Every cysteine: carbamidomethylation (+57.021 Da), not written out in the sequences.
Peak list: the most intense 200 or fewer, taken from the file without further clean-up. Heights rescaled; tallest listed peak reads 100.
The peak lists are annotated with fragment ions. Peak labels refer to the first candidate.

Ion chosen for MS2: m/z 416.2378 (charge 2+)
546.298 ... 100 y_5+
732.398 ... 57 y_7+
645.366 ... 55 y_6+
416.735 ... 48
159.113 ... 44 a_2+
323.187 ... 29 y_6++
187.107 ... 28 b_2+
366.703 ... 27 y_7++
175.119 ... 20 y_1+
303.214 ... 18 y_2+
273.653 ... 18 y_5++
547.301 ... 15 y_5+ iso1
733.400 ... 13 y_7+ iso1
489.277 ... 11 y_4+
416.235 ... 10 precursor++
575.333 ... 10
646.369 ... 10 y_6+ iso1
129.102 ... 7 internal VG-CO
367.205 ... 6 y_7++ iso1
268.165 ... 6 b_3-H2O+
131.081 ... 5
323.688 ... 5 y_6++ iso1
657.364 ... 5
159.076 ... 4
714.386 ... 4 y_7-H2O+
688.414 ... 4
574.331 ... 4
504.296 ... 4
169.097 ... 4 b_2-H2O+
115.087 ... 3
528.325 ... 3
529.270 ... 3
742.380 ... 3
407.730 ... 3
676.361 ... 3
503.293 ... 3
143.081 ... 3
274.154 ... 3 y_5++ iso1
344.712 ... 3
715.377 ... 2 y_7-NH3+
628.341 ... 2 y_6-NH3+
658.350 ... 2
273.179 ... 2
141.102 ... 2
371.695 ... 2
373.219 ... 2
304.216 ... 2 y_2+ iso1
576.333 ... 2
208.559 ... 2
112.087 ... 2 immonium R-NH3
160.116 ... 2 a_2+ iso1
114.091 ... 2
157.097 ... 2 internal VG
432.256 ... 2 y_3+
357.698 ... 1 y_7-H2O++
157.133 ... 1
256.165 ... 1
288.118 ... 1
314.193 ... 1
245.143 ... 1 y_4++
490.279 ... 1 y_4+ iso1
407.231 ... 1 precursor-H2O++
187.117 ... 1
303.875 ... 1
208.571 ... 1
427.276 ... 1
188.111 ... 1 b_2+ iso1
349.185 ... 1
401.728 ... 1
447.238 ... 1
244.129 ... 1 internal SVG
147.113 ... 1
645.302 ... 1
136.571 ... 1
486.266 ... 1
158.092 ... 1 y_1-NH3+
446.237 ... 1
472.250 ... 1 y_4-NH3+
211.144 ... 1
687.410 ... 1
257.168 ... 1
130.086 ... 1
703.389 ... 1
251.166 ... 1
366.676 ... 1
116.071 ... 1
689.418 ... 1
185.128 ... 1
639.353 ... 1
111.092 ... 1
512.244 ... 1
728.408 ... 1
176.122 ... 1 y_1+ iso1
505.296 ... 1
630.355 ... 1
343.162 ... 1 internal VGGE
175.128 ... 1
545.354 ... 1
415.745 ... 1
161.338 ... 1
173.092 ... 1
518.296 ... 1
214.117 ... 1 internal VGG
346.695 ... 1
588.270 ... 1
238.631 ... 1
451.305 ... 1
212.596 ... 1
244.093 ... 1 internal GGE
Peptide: VSVGGEKR
Posterior probability: 99%
PTMs: none; Chemical formula: C34H62N12O12; Precursor error: +0.0 ppm; Share of listed intensity explained: 77%; Cleavages seen: 7 of 7; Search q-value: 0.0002; Protein's organism: Homo sapiens; Neutral mass: 830.461 Da; Order taken from the database: none

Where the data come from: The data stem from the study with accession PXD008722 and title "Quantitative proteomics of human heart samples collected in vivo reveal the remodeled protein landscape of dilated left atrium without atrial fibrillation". The sample is from Homo sapiens. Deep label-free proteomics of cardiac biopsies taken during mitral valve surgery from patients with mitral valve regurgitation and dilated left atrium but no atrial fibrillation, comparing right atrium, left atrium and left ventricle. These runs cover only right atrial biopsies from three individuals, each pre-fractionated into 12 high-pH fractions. Sample conditions: material: right atrium biopsy; clinical group: mitral valve regurgitation; fraction: 9. The protein sample was treated with trypsin for digestion. These are HCD spectra acquired on Q Exactive.